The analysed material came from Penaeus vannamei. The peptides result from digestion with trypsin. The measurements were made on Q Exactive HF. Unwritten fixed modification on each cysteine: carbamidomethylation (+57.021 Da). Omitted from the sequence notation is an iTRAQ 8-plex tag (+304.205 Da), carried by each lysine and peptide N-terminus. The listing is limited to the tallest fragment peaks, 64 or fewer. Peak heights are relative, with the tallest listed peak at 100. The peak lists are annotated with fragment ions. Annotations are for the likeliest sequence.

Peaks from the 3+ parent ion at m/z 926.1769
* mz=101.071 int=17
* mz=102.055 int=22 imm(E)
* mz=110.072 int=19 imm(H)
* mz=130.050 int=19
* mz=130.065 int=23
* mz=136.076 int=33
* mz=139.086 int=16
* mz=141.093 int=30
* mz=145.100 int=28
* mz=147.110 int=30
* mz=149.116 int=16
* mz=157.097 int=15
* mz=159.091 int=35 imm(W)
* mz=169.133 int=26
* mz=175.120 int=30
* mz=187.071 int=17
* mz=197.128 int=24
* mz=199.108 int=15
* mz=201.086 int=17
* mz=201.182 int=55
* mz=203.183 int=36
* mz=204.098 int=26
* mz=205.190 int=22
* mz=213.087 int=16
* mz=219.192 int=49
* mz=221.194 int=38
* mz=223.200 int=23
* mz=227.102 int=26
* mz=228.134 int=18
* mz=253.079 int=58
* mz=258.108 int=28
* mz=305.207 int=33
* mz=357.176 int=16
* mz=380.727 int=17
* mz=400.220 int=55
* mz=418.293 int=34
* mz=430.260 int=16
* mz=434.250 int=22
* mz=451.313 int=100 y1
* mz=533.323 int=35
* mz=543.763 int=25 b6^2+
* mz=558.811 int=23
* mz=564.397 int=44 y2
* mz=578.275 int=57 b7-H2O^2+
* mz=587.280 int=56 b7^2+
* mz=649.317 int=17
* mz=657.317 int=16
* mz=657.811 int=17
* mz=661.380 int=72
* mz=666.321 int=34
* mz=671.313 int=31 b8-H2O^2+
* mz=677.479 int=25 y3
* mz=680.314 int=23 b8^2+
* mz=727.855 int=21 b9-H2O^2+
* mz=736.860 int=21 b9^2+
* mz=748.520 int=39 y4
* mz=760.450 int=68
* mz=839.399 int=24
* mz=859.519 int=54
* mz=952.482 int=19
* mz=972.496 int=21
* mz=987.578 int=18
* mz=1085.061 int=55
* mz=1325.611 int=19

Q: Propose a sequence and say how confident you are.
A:
1. THENWNSWLLTNDIALIK (confidence 99%)

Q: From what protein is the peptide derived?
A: Chymotrypsin BII (P36178), residues 120 to 137.

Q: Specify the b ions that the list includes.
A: b6, b7, b8 and b9.

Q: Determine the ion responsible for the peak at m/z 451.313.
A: That peak, m/z 451.313, is y1: the last residue (K), charge 1+.

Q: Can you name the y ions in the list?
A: y1, y2, y3 and y4.